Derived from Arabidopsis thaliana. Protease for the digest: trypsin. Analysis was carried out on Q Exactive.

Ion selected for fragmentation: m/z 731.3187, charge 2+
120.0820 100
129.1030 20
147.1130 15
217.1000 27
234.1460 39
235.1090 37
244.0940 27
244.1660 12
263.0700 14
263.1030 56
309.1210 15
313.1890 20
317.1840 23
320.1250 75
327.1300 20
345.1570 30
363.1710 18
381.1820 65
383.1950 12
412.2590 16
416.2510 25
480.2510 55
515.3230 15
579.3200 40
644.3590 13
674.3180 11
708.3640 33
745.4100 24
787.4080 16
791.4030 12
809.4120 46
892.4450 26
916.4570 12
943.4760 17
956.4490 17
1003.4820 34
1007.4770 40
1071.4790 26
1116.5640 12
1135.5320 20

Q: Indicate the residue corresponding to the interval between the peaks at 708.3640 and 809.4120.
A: Observed difference: 101.0480. Matching residue: threonine (T). Residue mass: 101.0477.

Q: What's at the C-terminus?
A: Residue: lysine (K).

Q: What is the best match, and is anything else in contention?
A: FDGADM(+15.99)TEVVM(+15.99)SK
Confidence: almost certain
Runners-up: none found

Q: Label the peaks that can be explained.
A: 120.0820 (imm. F); 320.1250 (b3); 381.1820 (y3); 263.1030 (b2); 480.2510 (y4); 809.4120 (y7); 579.3200 (y5); 1007.4770 (y9-CH4SO); 234.1460 (y2); 235.1090 (a2); 708.3640 (y6); 244.0940 (internal DGA); 1071.4790 (y9); 892.4450 (y8-CH4SO); 416.2510 (y4-CH4SO); 745.4100 (y7-CH4SO); 317.1840 (y3-CH4SO); 129.1030 (y1-H2O); 1135.5320 (y11-CH4SO); 363.1710 (y3-H2O); 956.4490 (y8); 147.1130 (y1); 515.3230 (y5-CH4SO); 263.0700 (internal DM(+15.99)); 791.4030 (y7-H2O)

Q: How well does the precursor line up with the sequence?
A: The error is +4.5 ppm, given a calculated m/z of 731.3154.

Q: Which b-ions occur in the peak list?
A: b2 and b3.

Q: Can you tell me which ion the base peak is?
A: m/z 120.0820 = imm. F; the immonium ion of phenylalanine.

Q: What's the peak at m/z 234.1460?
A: Peak at m/z 234.1460, assigned y2: the last 2 residues (SK), charge 1+.